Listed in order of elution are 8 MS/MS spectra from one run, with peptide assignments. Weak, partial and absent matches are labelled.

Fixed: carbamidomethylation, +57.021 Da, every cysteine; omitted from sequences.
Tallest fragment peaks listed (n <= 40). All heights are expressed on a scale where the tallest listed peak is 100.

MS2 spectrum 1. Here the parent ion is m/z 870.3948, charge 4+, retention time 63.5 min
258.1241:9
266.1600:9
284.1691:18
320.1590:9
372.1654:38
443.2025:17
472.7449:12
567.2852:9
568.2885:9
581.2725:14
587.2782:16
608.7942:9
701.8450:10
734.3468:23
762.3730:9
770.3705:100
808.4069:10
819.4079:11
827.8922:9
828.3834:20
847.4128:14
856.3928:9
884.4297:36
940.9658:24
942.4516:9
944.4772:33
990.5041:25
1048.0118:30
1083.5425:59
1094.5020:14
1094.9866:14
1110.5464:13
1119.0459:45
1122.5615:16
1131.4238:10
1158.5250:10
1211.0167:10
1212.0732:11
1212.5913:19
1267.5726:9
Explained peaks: 284.1691 -> y2; 587.2782 -> y5; 734.3468 -> y6; 944.4772 -> y8; 472.7449 -> y8++; 1094.5020 -> y19++; 1158.5250 -> y20++; 856.3928 -> y22+++; 320.1590 -> b3; 1211.0167 -> b21++; 1267.5726 -> b22++; 266.1600 -> y2-H2O; 770.3705 -> b14-H2O++; 568.2885 -> int PGIYH
Peptide: AFTN(deam)PLHENHQPGIYHCAGCDLPLFSSEHK isolated at M+1
Reliability: 25%
Close rivals: AFTNPLHENHQPGIYHCAGCDLPLFSSEHK isolated at M+2, probability 25%; AFTNPLHEN(deam)HQPGIYHCAGCDLPLFSSEHK isolated at M+1, probability 25%; AFTNPLHENHQ(deam)PGIYHCAGCDLPLFSSEHK isolated at M+1, probability 20%
Organism: Nitrospira moscoviensis

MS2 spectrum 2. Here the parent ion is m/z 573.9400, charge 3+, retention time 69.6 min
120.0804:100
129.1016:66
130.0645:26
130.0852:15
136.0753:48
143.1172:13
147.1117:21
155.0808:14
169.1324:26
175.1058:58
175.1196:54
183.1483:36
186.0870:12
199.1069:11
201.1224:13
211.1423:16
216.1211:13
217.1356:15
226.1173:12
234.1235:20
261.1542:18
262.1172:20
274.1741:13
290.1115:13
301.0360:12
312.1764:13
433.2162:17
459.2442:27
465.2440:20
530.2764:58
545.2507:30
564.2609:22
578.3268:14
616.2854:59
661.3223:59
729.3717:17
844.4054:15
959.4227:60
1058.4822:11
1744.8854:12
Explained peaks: 175.1196 -> y1; 312.1764 -> y2; 459.2442 -> y3; 530.2764 -> y4; 661.3223 -> y5; 545.2507 -> b4; 616.2854 -> b5; 729.3717 -> b6; 844.4054 -> b7; 959.4227 -> b8; 1058.4822 -> b9; 120.0804 -> Imm-F
Peptide: RLCDAIDDVMAFHR isolated at M+1
Reliability: 99%
Close rivals: -
Organism: Nitrospira moscoviensis

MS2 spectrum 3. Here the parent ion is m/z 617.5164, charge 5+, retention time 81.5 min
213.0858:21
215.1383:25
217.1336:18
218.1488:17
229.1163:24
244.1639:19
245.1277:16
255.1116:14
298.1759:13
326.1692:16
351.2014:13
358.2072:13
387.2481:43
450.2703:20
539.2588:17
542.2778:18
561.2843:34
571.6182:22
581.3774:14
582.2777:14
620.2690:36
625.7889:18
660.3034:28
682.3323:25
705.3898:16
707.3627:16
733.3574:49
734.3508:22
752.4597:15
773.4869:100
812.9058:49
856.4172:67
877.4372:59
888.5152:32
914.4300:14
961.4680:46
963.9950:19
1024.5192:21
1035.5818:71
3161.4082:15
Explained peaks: 218.1488 -> y2; 812.9058 -> y14++; 542.2778 -> y14+++; 856.4172 -> y15++; 620.2690 -> b6; 733.3574 -> b7; 961.4680 -> b9; 298.1759 -> int PVT; 326.1692 -> int LDP
Peptide: KSESGMILDPVTISPDETIRDAHQLMAK isolated at M+1
Reliability: 60%
Close rivals: -

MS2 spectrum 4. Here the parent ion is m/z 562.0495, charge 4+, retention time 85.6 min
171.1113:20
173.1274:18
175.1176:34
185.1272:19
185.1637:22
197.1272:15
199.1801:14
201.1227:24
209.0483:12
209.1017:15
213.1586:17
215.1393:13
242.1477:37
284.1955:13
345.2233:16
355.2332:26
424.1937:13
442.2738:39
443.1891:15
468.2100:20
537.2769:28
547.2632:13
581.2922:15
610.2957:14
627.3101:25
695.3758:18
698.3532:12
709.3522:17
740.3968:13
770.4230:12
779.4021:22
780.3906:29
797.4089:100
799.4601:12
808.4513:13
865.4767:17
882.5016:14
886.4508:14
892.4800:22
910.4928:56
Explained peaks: 175.1176 -> y1; 345.2233 -> y3; 442.2738 -> y4; 886.4508 -> y8; 209.1017 -> b2; 424.1937 -> b5; 537.2769 -> b6; 740.3968 -> y7-NH3; 797.4089 -> y15-NH3++; 610.2957 -> int PPAACL
Peptide: AHGSAIPPAACLVIEDSLPGIR isolated at M+1
Reliability: 90%
Close rivals: -
Organism: Nitrospira moscoviensis

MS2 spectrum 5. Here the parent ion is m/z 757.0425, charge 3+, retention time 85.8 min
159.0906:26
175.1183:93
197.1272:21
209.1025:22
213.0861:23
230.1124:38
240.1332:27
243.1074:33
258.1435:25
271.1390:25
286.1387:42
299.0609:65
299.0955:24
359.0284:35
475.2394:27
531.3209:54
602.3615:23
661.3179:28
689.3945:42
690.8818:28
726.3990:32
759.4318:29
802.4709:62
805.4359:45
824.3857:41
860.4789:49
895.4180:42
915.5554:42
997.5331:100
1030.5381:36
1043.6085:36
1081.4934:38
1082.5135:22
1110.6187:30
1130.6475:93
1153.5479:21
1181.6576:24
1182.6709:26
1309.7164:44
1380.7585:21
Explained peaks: 175.1183 -> y1; 531.3209 -> y5; 759.4318 -> y7; 860.4789 -> y8; 997.5331 -> y9; 1110.6187 -> y10; 1181.6576 -> y11; 1309.7164 -> y13; 1380.7585 -> y14; 690.8818 -> y14++; 726.3990 -> y15++; 805.4359 -> y17++; 299.0955 -> b3-H2O; 230.1124 -> int SAA; 240.1332 -> int VSA-H2O; 258.1435 -> int VSA; 271.1390 -> int AAAG; 1182.6709 -> y11 isotope
Peptide: DSNQDVSAAAGAAIHTLDLTAAR isolated at M+1
Reliability: 98%
Close rivals: -
Organism: Nitrospira moscoviensis

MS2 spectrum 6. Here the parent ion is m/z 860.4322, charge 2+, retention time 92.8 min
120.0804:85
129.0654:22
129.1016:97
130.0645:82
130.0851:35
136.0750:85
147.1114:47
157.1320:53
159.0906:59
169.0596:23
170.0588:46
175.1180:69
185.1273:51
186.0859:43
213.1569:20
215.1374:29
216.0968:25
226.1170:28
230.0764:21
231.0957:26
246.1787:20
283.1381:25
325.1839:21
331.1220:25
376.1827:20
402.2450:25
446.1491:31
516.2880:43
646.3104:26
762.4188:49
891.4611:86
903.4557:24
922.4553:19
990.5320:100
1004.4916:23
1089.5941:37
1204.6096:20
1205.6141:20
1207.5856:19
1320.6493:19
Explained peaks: 175.1180 -> y1; 402.2450 -> y3; 516.2880 -> y4; 762.4188 -> y6; 891.4611 -> y7; 990.5320 -> y8; 1089.5941 -> y9; 1204.6096 -> y10; 185.1273 -> b2; 157.1320 -> a2; 331.1220 -> int TND; 376.1827 -> int VEF; 446.1491 -> int TNDD; 120.0804 -> Imm-F; 1205.6141 -> y10 isotope
Peptide: ALTNDDVVEFVNNLR isolated at M+1
Reliability: 70%
Close rivals: ALTN(deam)DDVVEFVNNLR, probability 30%
Organism: Nitrospira moscoviensis

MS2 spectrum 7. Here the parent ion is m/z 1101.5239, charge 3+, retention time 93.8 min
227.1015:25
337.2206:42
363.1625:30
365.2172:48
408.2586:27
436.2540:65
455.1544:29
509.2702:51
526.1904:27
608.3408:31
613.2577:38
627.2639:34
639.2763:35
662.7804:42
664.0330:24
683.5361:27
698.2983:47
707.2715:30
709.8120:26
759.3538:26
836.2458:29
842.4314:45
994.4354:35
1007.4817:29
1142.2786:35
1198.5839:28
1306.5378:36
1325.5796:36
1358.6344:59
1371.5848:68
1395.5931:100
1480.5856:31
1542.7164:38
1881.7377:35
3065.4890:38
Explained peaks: 509.2702 -> y4; 608.3408 -> y5; 842.4314 -> y7; 1358.6344 -> y11; 455.1544 -> b4; 526.1904 -> b5; 639.2763 -> b6; 994.4354 -> b9; 627.2639 -> b12++; 662.7804 -> b13++; 1395.5931 -> b14; 698.2983 -> b14++; 1542.7164 -> b29++; 1306.5378 -> b13-H2O; 365.2172 -> int PGPI; 436.2540 -> int PGPIA
Peptide: DSHDAIFHADGSAAPGPIALCEVQAYVYQAK isolated at M+1
Reliability: 90%
Close rivals: -
Organism: Nitrospira moscoviensis

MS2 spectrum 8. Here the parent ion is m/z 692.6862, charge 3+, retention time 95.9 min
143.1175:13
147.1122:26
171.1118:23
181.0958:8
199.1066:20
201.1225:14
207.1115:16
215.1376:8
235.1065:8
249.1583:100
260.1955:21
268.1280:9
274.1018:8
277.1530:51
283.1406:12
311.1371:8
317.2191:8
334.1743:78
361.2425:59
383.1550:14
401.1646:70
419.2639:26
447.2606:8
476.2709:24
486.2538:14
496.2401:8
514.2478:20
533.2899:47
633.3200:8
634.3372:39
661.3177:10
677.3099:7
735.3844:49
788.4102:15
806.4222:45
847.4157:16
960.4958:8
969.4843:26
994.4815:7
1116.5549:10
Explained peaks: 147.1122 -> y1; 260.1955 -> y2; 361.2425 -> y3; 476.2709 -> y4; 533.2899 -> y5; 634.3372 -> y6; 735.3844 -> y7; 806.4222 -> y8; 969.4843 -> y9; 1116.5549 -> y10; 277.1530 -> b2; 334.1743 -> b3; 447.2606 -> b4; 847.4157 -> b8; 960.4958 -> b9; 788.4102 -> y8-H2O; 249.1583 -> a2; 419.2639 -> a4; 143.1175 -> int IG-CO; 171.1118 -> int IG; 181.0958 -> int PT-H2O; 199.1066 -> int PT; 207.1115 -> int YA-CO; 215.1376 -> int TL; 235.1065 -> int YA; 274.1018 -> int TGN(deam); 283.1406 -> int FY-CO; 311.1371 -> int FY; 401.1646 -> int PTSD; 514.2478 -> int PTSDL; 661.3177 -> int PTSDLF
Peptide: YIGIPTSDLFYATTGN(deam)TLK
Reliability: 99%
Close rivals: -
Mass error: -4.6 ppm | Organism: Nitrospira moscoviensis

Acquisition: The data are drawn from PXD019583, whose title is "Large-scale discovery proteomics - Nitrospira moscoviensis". The biological source of the sample is Nitrospira moscoviensis. Recorded for this sample: run type: fraction series; strain: M-1; genome: NZ_CP011801.1; material: cells; medium: NOB mineral salts medium with nitrite; setting: membrane bioreactor, steady state; extract: soluble protein fraction, high pH reversed-phase fractionated; fraction: high pH fraction 6. Protein cleavage by trypsin. The data come from Q Exactive.